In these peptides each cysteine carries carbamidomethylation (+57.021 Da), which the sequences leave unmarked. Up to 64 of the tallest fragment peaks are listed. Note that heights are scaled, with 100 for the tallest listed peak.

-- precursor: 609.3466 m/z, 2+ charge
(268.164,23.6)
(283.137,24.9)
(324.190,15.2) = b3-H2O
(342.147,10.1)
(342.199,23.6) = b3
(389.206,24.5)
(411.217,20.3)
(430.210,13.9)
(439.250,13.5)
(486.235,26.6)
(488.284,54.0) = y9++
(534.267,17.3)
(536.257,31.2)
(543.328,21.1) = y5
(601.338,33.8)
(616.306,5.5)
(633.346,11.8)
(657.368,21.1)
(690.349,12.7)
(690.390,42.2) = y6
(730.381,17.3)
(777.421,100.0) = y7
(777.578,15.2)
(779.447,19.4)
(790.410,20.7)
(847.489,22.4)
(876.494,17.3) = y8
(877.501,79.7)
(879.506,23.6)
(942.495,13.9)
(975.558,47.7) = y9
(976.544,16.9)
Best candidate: EIVVSFNGKPK (99%)
Modifications: none | Formula: C56H92N14O16 | Calculated monoisotopic mass: 1216.6816 Da | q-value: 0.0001 | Protein match: Peptidase family M1 (SAMN05444388_110119, A0A1M5SSK7) | Residues: 127-137 | Taxon: Flavobacterium johnsoniae | Neutral mass: 1216.679 Da

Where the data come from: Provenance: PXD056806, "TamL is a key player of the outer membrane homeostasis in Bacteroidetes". The sample analysed here came from Flavobacterium johnsoniae. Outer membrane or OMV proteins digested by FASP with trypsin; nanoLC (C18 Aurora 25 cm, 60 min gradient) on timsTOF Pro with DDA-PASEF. Conditions of this sample: medium: CYE medium. Enzymatic digestion was performed using trypsin. The instrument was timsTOF Pro.